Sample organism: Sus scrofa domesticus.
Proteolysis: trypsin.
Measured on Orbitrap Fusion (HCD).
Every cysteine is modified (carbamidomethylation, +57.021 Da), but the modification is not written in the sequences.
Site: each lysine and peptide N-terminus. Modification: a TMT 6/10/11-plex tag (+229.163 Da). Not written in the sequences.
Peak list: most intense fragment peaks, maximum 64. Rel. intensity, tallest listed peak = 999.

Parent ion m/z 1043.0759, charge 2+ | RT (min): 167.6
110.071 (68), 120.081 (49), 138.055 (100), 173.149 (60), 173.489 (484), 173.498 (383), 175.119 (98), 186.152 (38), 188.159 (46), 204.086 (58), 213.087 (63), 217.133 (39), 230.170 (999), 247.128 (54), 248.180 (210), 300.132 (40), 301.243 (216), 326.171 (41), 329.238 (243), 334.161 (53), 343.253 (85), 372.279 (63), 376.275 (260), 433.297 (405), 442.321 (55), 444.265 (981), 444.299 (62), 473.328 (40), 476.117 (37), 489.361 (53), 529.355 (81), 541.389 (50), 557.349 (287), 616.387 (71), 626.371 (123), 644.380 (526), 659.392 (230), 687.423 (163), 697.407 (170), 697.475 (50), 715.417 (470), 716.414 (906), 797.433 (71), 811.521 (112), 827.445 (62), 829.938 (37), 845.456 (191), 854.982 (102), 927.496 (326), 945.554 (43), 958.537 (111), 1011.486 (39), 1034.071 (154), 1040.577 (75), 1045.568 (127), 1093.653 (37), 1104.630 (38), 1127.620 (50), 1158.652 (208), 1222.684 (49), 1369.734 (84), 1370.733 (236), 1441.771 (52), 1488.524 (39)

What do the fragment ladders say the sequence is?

The neutral mass of the precursor (m/z 1043.0759, 2+) is 2084.137 Da.

y series, read from the C-terminus, starting from water plus a proton (19.018):
y1 376.275: +357.257 = K(+229.16)
y2 433.297: +57.022 = G
y4 659.392: +226.095 = possibly E + P (order not shown)
y5 716.414: +57.022 = G
y6 845.456: +129.042 = E
y7 958.537: +113.081 = L/I
y8 1045.568: +87.031 = S
y9 1158.652: +113.084 = L/I
y11 1370.733: +212.081 = possibly D + P (order not shown)
y12 1441.771: +71.038 = A
Subtract the last y ion from the whole peptide (MH+): 643.37 = an unread stretch

From the N-terminus, the b series, with one proton (1.007) as its origin:
b1 329.238: +328.231 = V with the terminal +229.16
b2 444.265: +115.027 = D
b3 557.349: +113.084 = L/I
b4 644.380: +87.031 = S
b5 715.417: +71.037 = A
b7 927.496: +212.079 = possibly D + P (order not shown)
b8 1040.577: +113.081 = L/I
b9 1127.620: +87.043 = S
b11 1369.734: +242.114 = possibly E + L/I, or N + Q (order not shown)

These singly charged ions give only part of the sequence: VDLSA[gap 212.079]LSLEG[gap 226.095]GK. L = Leu or Ile.

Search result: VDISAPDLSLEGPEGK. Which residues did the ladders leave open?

212.079: PD, 212.080 by calculation
226.095: PE, 226.095 by calculation
Whole peptide: calculated 2084.141 Da, measured 2084.137.

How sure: firm, 99%
Annotation:
376.28	y1
433.30	y2
659.39	y4
716.41	y5
845.46	y6
958.54	y7
1045.57	y8
1158.65	y9
1370.73	y11
1441.77	y12
329.24	b1
444.27	b2
557.35	b3
644.38	b4
715.42	b5
927.50	b7
1040.58	b8
1127.62	b9
1369.73	b11
827.45	y6-H2O
626.37	b4-H2O
697.41	b5-H2O
1222.68	b10-H2O
301.24	a1
529.36	a3
616.39	a4
687.42	a5
1034.07	precursor-H2O 2+
213.09	int. PD
326.17	int. PDL
230.17	intact tag